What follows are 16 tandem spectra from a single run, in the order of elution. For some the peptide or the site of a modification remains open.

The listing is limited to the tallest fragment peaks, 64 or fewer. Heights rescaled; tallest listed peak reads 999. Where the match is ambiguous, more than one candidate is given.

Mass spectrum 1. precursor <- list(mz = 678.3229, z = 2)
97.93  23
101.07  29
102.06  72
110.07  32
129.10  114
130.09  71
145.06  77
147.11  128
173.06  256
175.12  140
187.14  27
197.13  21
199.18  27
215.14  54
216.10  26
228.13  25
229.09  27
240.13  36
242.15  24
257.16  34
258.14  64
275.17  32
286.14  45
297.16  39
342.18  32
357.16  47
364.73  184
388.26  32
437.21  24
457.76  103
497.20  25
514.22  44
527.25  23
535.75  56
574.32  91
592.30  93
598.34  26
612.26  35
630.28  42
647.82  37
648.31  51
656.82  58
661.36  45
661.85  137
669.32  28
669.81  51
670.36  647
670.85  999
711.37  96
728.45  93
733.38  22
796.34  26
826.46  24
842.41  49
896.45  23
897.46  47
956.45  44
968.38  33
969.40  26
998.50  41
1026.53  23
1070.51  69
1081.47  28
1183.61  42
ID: (carb)-EINNMHGELQK
Estimated confidence: 90%
Order not fixed by the main ion series: G7-E8
Fragment matches: 101.07 imm. Q, 102.06 imm. E, 110.07 imm. H, 129.10 y(1)-H2O, 130.09 y(1)-NH3, 145.06 a(1), 147.11 y(1), 173.06 b(1), 257.16 y(2)-H2O, 258.14 a(2), 275.17 y(2), 286.14 b(2), 342.18 int(INN), 388.26 y(3), 437.21 int(HGEL), 497.20 b(4)-NH3, 514.22 b(4), 527.25 y(9)-NH3²⁺, 535.75 y(9)²⁺, 574.32 y(5), 592.30 y(10)²⁺, 669.32 precursor-H2O²⁺, 669.81 precursor-NH3²⁺, 711.37 y(6), 842.41 y(7), 956.45 y(8), 1070.51 y(9), 1081.47 b(9)

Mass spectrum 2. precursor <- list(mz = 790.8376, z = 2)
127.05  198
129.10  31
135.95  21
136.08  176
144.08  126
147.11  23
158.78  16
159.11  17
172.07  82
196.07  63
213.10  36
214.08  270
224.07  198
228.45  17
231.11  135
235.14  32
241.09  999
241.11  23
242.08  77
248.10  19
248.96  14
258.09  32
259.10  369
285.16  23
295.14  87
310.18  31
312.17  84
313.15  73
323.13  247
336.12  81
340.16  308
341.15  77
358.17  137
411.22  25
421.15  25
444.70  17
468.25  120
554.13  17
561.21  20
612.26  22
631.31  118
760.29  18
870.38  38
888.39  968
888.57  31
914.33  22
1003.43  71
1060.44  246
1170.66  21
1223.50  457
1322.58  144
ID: (cam)-NSVYGDPC(cam)YGTYK
Estimated confidence: 85%
Order not fixed by the main ion series: P7-C8
Fragment matches: 129.10 y(1)-H2O, 136.08 imm. Y, 144.08 a(1), 147.11 y(1), 172.07 b(1), 231.11 a(2), 241.09 b(2)-H2O, 242.08 b(2)-NH3, 258.09 int(PC(cam)), 259.10 b(2), 310.18 y(2), 336.12 int(YGD), 340.16 b(3)-H2O, 341.15 b(3)-NH3, 358.17 b(3), 411.22 y(3), 421.15 int(PC(cam)Y), 444.70 y(7)²⁺, 468.25 y(4), 612.26 y(10)²⁺, 631.31 y(5), 870.38 y(7)-H2O, 888.39 y(7), 1003.43 y(8), 1060.44 y(9), 1223.50 y(10), 1322.58 y(11)

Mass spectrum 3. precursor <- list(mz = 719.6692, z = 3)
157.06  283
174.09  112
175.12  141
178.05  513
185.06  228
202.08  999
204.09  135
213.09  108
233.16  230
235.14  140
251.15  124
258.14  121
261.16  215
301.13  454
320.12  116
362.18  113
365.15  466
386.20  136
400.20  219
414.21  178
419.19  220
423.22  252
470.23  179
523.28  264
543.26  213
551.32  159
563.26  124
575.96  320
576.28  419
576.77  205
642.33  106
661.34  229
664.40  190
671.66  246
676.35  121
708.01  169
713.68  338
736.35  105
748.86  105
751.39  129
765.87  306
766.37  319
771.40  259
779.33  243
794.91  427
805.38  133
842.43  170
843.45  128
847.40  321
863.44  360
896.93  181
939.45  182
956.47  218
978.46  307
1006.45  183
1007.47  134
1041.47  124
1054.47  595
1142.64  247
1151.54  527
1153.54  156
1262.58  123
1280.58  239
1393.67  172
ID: SNYVYHIEPDC(cam)DLKFEK
Estimated confidence: 99%
Species: Nematostella vectensis; Order not fixed by the main ion series: S1-N2, P9-D10, C11-D12, F15-K17
Fragment matches: 174.09 a(2), 185.06 b(2)-NH3, 202.08 b(2), 213.09 int(PD), 251.15 int(HI), 258.14 y(2)-H2O, 301.13 int(YH), 365.15 b(3), 400.20 int(VYH), 414.21 int(YHI), 423.22 y(3), 470.23 y(7)²⁺, 543.26 b(9)-H2O²⁺, 551.32 y(4), 563.26 int(YVYH), 576.28 y(9)²⁺, 664.40 y(5), 765.87 y(12)²⁺, 766.37 y(12)²⁺ 13C, 847.40 y(13)²⁺, 896.93 y(14)²⁺, 939.45 y(7), 978.46 y(15)²⁺, 1006.45 b(8), 1151.54 y(9), 1262.58 y(10)-H2O, 1280.58 y(10), 1393.67 y(11)

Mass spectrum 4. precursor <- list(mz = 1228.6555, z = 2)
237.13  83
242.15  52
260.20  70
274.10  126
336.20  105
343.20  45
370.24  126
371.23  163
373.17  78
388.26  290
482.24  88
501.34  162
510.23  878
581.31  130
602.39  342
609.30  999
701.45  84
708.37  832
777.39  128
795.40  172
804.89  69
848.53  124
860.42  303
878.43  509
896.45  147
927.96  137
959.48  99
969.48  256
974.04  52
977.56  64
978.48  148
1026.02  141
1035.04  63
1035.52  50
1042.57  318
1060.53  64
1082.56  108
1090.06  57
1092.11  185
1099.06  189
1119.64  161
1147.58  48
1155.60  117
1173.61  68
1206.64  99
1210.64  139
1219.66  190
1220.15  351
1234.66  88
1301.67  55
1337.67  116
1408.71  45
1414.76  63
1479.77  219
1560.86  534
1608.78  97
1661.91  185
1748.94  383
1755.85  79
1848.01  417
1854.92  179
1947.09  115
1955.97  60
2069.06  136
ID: (cam)-SEVHVVSTPTKDAAEFVTIQLK
Estimated confidence: 60%
Other contenders: SE(cam)VHVVSTPTKDAAEFVTIQLK (10%)
Fragment matches (first sequence): 237.13 int(VH), 242.15 int(IQ), 260.20 y(2), 274.10 b(2), 336.20 int(VHV), 343.20 int(TIQ), 370.24 y(3)-H2O, 371.23 y(3)-NH3, 373.17 b(3), 388.26 y(3), 482.24 a(4), 501.34 y(4), 510.23 b(4), 581.31 a(5), 602.39 y(5), 609.30 b(5), 701.45 y(6), 708.37 b(6), 777.39 b(7)-H2O, 795.40 b(7), 804.89 b(15)²⁺, 848.53 y(7), 878.43 b(16)²⁺, 896.45 b(8), 927.96 b(17)²⁺, 969.48 b(18)-H2O²⁺, 974.04 y(18)²⁺, 977.56 y(8), 978.48 b(18)²⁺, 1026.02 b(19)-H2O²⁺, 1035.04 b(19)²⁺, 1042.57 y(19)²⁺, 1090.06 b(20)-H2O²⁺, 1092.11 y(20)²⁺, 1099.06 b(20)²⁺, 1119.64 y(10), 1155.60 b(21)²⁺, 1219.66 precursor-H2O²⁺, 1220.15 precursor-NH3²⁺, 1234.66 y(11), 1337.67 b(12), 1408.71 b(13), 1560.86 y(14), 1608.78 b(15), 1661.91 y(15), 1748.94 y(16), 1755.85 b(16), 1848.01 y(17), 1854.92 b(17), 1947.09 y(18), 1955.97 b(18), 2069.06 b(19)

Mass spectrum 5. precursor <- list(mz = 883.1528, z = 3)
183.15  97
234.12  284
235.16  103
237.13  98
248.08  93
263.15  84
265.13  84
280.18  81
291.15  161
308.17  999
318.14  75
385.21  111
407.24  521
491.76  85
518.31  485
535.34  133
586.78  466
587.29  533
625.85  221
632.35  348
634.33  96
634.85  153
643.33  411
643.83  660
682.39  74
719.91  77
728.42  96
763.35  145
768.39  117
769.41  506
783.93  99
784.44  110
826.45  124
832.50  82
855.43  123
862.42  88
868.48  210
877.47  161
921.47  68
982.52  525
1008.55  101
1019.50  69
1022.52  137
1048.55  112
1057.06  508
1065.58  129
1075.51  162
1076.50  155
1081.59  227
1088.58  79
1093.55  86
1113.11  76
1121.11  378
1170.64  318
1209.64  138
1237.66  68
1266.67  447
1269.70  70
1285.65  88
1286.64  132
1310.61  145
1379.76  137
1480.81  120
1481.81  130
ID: LH(cam)VKPSISTFTLGQVNVHNPFVR
Estimated confidence: 40%
Other contenders: (cam)-LHVKPSISTFTLGQVNVHNPFVR (35%)
Fragment matches (first sequence): 237.13 int(VH), 280.18 a(2), 308.17 b(2), 385.21 y(6)²⁺, 407.24 b(3), 491.76 y(8)²⁺, 518.31 y(4), 535.34 b(4), 625.85 b(11)-H2O²⁺, 632.35 y(5), 634.85 b(11)²⁺, 682.39 b(12)-H2O²⁺, 719.91 b(13)²⁺, 769.41 y(6), 783.93 b(14)²⁺, 784.44 b(14)²⁺ 13C, 832.50 b(7), 868.48 y(7), 877.47 precursor-NH3³⁺, 982.52 y(8), 1008.55 b(18)²⁺, 1048.55 y(19)-NH3²⁺, 1057.06 y(19)²⁺, 1065.58 b(19)²⁺, 1081.59 y(9), 1121.11 y(20)²⁺, 1170.64 y(21)²⁺, 1209.64 y(10), 1266.67 y(11), 1379.76 y(12), 1480.81 y(13), 1481.81 y(13) 13C

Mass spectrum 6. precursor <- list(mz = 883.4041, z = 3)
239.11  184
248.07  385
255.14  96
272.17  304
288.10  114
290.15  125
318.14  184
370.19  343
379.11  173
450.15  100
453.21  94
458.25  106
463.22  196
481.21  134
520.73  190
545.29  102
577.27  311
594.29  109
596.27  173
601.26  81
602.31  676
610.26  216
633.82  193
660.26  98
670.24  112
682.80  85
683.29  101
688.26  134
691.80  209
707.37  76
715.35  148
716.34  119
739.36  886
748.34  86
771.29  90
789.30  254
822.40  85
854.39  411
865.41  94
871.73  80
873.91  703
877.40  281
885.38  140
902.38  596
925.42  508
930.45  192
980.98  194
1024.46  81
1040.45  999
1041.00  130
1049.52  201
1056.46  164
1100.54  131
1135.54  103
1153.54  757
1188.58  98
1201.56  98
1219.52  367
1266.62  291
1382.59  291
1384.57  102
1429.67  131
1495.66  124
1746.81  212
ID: SC(cam)MATHTLPGYYLLDADHGSWPR
Estimated confidence: 75%
Fragment matches: 239.11 int(TH), 248.07 b(2), 255.14 y(2)-NH3, 272.17 y(2), 318.14 int(PGY), 370.19 y(6)²⁺, 379.11 b(3), 450.15 b(4), 458.25 y(3), 463.22 y(8)²⁺, 481.21 int(PGYY), 520.73 y(9)²⁺, 545.29 y(4), 577.27 y(10)²⁺, 594.29 int(PGYYL), 601.26 b(11)-H2O²⁺, 602.31 y(5), 610.26 b(11)²⁺, 633.82 y(11)²⁺, 660.26 a(6), 670.24 b(6)-H2O, 682.80 b(12)-H2O²⁺, 683.29 b(12)-H2O²⁺ 13C, 688.26 b(6), 691.80 b(12)²⁺, 715.35 y(12)²⁺, 739.36 y(6), 748.34 b(13)²⁺, 771.29 b(7)-H2O, 789.30 b(7), 854.39 y(7), 865.41 y(15)-NH3²⁺, 873.91 y(15)²⁺, 877.40 precursor-H2O³⁺, 902.38 b(8), 925.42 y(8), 930.45 y(16)²⁺, 980.98 y(17)²⁺, 1040.45 y(9), 1041.00 y(18)-NH3²⁺, 1049.52 y(18)²⁺, 1056.46 b(10), 1135.54 y(20)²⁺, 1153.54 y(10), 1219.52 b(11), 1266.62 y(11), 1382.59 b(12), 1429.67 y(12), 1495.66 b(13), 1746.81 y(15)

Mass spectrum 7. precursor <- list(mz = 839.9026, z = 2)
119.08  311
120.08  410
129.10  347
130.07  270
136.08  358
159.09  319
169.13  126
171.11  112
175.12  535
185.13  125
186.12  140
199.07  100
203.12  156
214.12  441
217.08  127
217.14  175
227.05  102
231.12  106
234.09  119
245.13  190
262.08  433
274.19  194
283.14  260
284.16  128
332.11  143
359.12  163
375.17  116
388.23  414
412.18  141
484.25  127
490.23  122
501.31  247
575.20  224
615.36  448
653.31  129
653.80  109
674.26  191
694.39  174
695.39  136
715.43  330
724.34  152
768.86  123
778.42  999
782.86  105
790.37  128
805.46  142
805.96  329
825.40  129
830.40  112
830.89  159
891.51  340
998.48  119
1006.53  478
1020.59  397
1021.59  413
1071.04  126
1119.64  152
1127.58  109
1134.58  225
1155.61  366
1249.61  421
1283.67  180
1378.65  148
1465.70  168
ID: (carb)-AVSEDQDIYNLNVR
Estimated confidence: 80%
Fragment matches: 136.08 imm. Y, 175.12 y(1), 186.12 a(2), 199.07 int(SE-H2O), 214.12 b(2), 217.08 int(SE), 274.19 y(2), 283.14 b(3)-H2O, 332.11 int(SED), 359.12 int(DQD), 388.23 y(3), 412.18 b(4)-H2O, 501.31 y(4), 615.36 y(5), 724.34 y(12)-H2O²⁺, 778.42 y(6), 830.89 precursor-H2O²⁺, 891.51 y(7), 1006.53 y(8), 1134.58 y(9), 1249.61 y(10), 1378.65 y(11), 1465.70 y(12)

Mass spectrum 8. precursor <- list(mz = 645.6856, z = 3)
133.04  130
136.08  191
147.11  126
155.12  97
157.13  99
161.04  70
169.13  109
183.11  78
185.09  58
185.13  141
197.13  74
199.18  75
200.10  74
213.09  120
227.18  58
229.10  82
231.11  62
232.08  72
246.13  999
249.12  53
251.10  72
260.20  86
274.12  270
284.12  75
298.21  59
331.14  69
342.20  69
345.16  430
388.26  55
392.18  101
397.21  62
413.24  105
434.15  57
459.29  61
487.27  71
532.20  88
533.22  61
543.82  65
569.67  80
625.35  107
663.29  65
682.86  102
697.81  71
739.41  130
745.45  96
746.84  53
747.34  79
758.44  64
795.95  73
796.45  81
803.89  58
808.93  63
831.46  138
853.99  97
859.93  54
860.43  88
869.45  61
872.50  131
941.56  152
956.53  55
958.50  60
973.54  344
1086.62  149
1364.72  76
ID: C(cam)LALLDYLTNNK(cam)AQLK
Estimated confidence: 75%
Fragment matches: 133.04 a(1), 136.08 imm. Y, 147.11 y(1), 157.13 int(LA-CO), 185.13 int(LA), 199.18 int(LL-CO), 200.10 int(AQ), 227.18 int(LL), 246.13 a(2), 260.20 y(2), 274.12 b(2), 298.21 int(LAL), 342.20 int(LLD), 345.16 b(3), 388.26 y(3), 392.18 int(LDY), 413.24 int(ALLD), 459.29 y(4), 487.27 y(8)²⁺, 543.82 y(9)²⁺, 625.35 y(10)²⁺, 682.86 y(11)²⁺, 739.41 y(12)²⁺, 758.44 y(6), 795.95 y(13)²⁺, 796.45 y(13)²⁺ 13C, 831.46 y(14)²⁺, 872.50 y(7), 956.53 y(8)-NH3, 973.54 y(8), 1086.62 y(9), 1364.72 y(11)

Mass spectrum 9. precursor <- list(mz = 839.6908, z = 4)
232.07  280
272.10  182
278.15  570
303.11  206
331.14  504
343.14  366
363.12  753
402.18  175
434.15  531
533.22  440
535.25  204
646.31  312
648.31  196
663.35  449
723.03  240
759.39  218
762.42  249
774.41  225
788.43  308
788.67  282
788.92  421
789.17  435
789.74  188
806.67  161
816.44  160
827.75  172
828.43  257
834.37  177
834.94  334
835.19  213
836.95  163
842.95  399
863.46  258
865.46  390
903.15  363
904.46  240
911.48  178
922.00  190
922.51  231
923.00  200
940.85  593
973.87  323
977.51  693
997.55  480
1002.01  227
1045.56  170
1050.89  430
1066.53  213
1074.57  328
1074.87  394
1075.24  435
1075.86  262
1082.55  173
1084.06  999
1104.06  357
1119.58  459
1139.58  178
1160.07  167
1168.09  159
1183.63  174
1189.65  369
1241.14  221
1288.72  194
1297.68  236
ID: MAC(cam)AVLLLDKAPTFHHMQVLVNTVKQEMK picked at isotope +3
Estimated confidence: 99%
Species: Nematostella vectensis; Order not fixed by the main ion series: P12-F14, M17-Q18, L20-V21, Q26-E27, M28-K29
Fragment matches: 232.07 int(AC(cam)), 278.15 y(2), 303.11 int(AC(cam)A), 331.14 int(C(cam)AV), 363.12 b(3), 402.18 int(AC(cam)AV), 434.15 b(4), 533.22 b(5), 535.25 y(4), 646.31 b(6), 663.35 y(5), 759.39 b(7), 762.42 y(6), 774.41 y(13)²⁺, 834.94 b(15)²⁺, 842.95 y(14)²⁺, 863.46 y(7), 865.46 y(22)³⁺, 903.15 y(23)³⁺, 911.48 y(15)²⁺, 940.85 y(24)³⁺, 973.87 y(25)³⁺, 977.51 y(8), 997.55 y(26)³⁺, 1050.89 y(27)³⁺, 1074.57 y(28)³⁺, 1082.55 b(19)²⁺, 1084.06 y(18)²⁺, 1119.58 y(19)²⁺, 1183.63 y(20)²⁺, 1189.65 y(10), 1241.14 y(21)²⁺, 1288.72 y(11), 1297.68 y(22)²⁺

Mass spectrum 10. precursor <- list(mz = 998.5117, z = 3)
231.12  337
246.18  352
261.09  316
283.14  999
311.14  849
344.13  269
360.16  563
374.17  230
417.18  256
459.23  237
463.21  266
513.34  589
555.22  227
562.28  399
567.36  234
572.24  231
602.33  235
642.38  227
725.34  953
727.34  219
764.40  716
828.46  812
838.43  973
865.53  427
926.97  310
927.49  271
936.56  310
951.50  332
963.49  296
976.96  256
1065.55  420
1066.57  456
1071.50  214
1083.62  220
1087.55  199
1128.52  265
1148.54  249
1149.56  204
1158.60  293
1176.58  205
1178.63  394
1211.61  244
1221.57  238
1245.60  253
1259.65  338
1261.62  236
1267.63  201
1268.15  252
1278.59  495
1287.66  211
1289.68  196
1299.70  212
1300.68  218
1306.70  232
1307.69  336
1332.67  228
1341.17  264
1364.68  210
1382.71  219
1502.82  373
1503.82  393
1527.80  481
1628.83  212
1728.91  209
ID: (ac)-M(ox)VEVLAEEAHVVTPMSEFAGQIHAIVK
Estimated confidence: 25%
Fragment matches: 246.18 y(2), 567.36 y(5), 764.40 y(14)²⁺, 865.53 y(8), 936.56 y(9), 1083.62 y(10), 1148.54 b(21)-H2O²⁺, 1299.70 y(12), 1527.80 y(14), 1628.83 y(15)

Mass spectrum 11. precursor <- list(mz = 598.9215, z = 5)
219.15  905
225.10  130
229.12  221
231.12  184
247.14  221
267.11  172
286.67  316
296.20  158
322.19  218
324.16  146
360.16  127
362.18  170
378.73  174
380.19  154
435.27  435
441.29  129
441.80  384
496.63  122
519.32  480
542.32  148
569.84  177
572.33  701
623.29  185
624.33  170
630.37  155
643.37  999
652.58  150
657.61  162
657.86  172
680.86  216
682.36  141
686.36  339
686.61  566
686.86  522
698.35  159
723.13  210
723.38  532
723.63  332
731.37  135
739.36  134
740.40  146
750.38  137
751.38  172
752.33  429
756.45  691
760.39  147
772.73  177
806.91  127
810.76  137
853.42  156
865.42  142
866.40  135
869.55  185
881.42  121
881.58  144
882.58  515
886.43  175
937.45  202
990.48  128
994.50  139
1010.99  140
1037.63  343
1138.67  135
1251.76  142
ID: VFDGNKNYYDVVSHVITPAIIAHFIR picked at isotope +2
Estimated confidence: 85%
Order not fixed by the main ion series: V1-F2, D3-S13, H14-V15, P18-I20, F24-R26
Fragment matches: 219.15 a(2), 247.14 b(2), 286.67 y(4)²⁺, 322.19 y(5)²⁺, 378.73 y(6)²⁺, 435.27 y(3), 496.63 y(13)³⁺, 519.32 y(9)²⁺, 569.84 y(10)²⁺, 572.33 y(4), 643.37 y(5), 756.45 y(6), 1037.63 y(9), 1138.67 y(10), 1251.76 y(11)

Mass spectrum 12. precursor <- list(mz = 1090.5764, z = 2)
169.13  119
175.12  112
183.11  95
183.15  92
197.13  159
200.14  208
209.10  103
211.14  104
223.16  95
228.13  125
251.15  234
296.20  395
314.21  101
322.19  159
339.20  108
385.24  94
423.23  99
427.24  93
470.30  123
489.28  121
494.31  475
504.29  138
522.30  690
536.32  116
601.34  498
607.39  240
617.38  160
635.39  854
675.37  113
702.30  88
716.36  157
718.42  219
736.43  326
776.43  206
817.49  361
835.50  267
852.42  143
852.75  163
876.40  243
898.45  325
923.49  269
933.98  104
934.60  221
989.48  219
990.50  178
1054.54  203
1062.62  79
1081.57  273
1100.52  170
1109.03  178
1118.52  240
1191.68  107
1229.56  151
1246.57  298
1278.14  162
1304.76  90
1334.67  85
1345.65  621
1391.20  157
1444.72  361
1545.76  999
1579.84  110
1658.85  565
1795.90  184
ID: VTLAHLTVVQELC(cam)DMD(-h2o)LLK
Estimated confidence: 85%
Species: Nematostella vectensis; Order not fixed by the main ion series: V1-L3, D16-K19
Fragment matches: 183.11 b(2)-H2O, 200.14 int(VQ-CO), 209.10 int(AH), 223.16 int(HL-CO), 228.13 int(VQ), 251.15 int(HL), 296.20 b(3)-H2O, 314.21 b(3), 322.19 int(LAH), 385.24 b(4), 423.23 int(TLAH), 470.30 y(4), 494.31 a(5), 504.29 b(5)-H2O, 522.30 b(5), 601.34 y(5), 607.39 a(6), 617.38 b(6)-H2O, 635.39 b(6), 716.36 y(6), 718.42 b(7)-H2O, 736.43 b(7), 817.49 b(8)-H2O, 835.50 b(8), 876.40 y(7), 898.45 y(15)²⁺, 933.98 y(16)²⁺, 989.48 y(8), 1081.57 precursor-H2O²⁺, 1100.52 y(9)-H2O, 1118.52 y(9), 1191.68 b(11), 1229.56 y(10)-NH3, 1246.57 y(10), 1304.76 b(12), 1345.65 y(11), 1444.72 y(12), 1545.76 y(13), 1658.85 y(14), 1795.90 y(15)

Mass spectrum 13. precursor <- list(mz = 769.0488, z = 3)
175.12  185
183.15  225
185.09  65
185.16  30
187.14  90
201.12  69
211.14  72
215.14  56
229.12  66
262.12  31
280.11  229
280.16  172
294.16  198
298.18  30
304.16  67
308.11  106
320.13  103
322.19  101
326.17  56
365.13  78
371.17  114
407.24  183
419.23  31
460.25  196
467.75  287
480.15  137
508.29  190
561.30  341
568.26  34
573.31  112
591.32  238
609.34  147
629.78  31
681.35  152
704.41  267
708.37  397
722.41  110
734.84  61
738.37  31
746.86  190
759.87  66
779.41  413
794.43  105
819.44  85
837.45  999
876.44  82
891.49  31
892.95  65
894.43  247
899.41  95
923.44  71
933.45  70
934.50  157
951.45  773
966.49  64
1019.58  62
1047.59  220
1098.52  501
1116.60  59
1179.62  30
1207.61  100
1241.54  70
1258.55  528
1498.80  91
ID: (carb)-LHLTTIDPIC(cam)FGDAFTGVER
Estimated confidence: 85%
Species: Nematostella vectensis; Order not fixed by the main ion series: L1-H2, G17-V18
Fragment matches: 175.12 y(1), 183.15 int(PI-CO), 187.14 int(LT-CO), 201.12 int(ID-CO), 211.14 int(PI), 215.14 int(LT), 229.12 int(ID), 280.11 int(C(cam)F-CO), 294.16 b(2), 304.16 y(2), 308.11 int(C(cam)F), 320.13 int(FGD), 326.17 int(IDP), 365.13 int(C(cam)FG), 371.17 int(PIC(cam)), 407.24 b(3), 419.23 b(7)²⁺, 460.25 y(4), 467.75 b(8)²⁺, 480.15 int(C(cam)FGD), 508.29 b(4), 561.30 y(5), 591.32 b(5)-H2O, 609.34 b(5), 629.78 y(11)²⁺, 704.41 b(6)-H2O, 708.37 y(6), 722.41 b(6), 734.84 y(13)²⁺, 779.41 y(7), 819.44 b(7)-H2O, 837.45 b(7), 894.43 y(8), 923.44 b(16)²⁺, 933.45 y(9)-H2O, 934.50 b(8), 951.45 y(9), 1047.59 b(9), 1098.52 y(10), 1179.62 a(10), 1207.61 b(10), 1241.54 y(11)-NH3, 1258.55 y(11)

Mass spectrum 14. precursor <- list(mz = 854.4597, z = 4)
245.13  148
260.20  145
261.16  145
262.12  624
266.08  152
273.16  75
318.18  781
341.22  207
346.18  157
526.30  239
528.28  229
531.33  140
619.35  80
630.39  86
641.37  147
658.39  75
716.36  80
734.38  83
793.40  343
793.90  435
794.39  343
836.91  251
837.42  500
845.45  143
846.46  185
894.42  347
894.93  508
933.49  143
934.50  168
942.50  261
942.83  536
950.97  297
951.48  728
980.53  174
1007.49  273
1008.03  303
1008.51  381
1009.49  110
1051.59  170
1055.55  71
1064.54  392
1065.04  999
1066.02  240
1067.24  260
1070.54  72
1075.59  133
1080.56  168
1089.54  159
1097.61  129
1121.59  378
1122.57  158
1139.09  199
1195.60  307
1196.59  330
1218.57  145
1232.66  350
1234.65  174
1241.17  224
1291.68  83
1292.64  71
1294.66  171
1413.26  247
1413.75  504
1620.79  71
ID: TLFNIPFTPK(cm)VTLAHLTVVQELC(cam)DMDLLK
Estimated confidence: 30%
Fragment matches: 260.20 y(2), 619.35 y(5), 716.36 y(6)-H2O, 734.38 y(6), 894.42 y(7), 934.50 b(8), 942.83 y(24)³⁺, 980.53 y(25)³⁺, 1007.49 y(8), 1241.17 y(21)²⁺, 1291.68 y(22)²⁺, 1413.75 y(24)²⁺

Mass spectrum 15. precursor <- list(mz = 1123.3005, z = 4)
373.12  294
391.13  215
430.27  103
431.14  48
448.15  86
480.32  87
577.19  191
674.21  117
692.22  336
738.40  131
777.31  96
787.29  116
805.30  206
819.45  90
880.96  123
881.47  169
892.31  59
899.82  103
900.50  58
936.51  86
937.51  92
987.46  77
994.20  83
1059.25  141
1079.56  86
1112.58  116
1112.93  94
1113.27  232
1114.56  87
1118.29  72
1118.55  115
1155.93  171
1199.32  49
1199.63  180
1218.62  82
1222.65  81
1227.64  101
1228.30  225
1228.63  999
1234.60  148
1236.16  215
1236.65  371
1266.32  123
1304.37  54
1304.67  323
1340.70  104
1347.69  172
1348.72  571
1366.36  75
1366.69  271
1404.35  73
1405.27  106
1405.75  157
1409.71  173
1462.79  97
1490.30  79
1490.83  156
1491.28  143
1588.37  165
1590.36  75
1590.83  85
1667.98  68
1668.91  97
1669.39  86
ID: C(cam)TEGEDISMEC(cam)PVGLIPKPGTLNLDGLDKINWDELFSVPK picked at isotope +3
Estimated confidence: 90%
Species: Nematostella vectensis; Order not fixed by the main ion series: C1-E3, S8-E10, P12-V13, G14-L15, P17-K18, P19-D25, G26-L27, N31-D33, E34-F36, S37-K40
Fragment matches: 373.12 b(3)-H2O, 391.13 b(3), 430.27 y(4), 431.14 int(EGED), 448.15 b(4), 480.32 int(PVGLI), 577.19 b(5), 674.21 b(6)-H2O, 692.22 b(6), 738.40 y(12)²⁺, 777.31 a(7), 787.29 b(7)-H2O, 805.30 b(7), 819.45 y(7), 880.96 y(15)²⁺, 881.47 y(15)²⁺ 13C, 1059.25 y(29)³⁺, 1112.58 y(30)³⁺, 1118.29 precursor-NH3⁴⁺, 1118.55 precursor-NH3⁴⁺ 13C, 1227.64 y(22)-NH3²⁺, 1228.30 y(33)³⁺, 1228.63 y(33)³⁺ 13C, 1234.60 y(10), 1236.16 y(22)²⁺, 1236.65 y(22)²⁺ 13C, 1347.69 y(11), 1348.72 y(24)²⁺, 1366.36 y(37)³⁺, 1366.69 y(37)³⁺ 13C, 1405.27 y(25)²⁺, 1490.30 y(27)²⁺, 1588.37 y(29)²⁺, 1590.83 y(13)

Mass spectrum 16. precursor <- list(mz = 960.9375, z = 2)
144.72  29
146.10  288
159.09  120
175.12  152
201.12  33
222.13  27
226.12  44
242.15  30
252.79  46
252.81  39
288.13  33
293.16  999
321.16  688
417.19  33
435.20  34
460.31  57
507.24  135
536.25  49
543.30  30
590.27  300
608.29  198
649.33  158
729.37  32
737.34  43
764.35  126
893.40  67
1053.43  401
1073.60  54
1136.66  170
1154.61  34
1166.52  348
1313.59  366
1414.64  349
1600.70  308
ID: (+26)-FFWTFLC(cam)EDLTMER
Estimated confidence: 85%
Species: Nematostella vectensis; Order not fixed by the main ion series: F1-F2, M12-E13
Fragment matches: 146.10 a(1), 159.09 imm. W, 175.12 y(1), 288.13 int(WT), 293.16 a(2), 321.16 b(2), 417.19 y(3)-H2O, 435.20 y(3), 507.24 b(3), 536.25 y(4), 590.27 b(4)-H2O, 608.29 b(4), 649.33 y(5), 737.34 b(5)-H2O, 764.35 y(6), 893.40 y(7), 1053.43 y(8), 1166.52 y(9), 1313.59 y(10), 1414.64 y(11), 1600.70 y(12)

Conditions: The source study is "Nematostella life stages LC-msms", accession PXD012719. Species of origin: Nematostella vectensis. Proteolysis was carried out with trypsin. Acquisition: HCD on Q Exactive.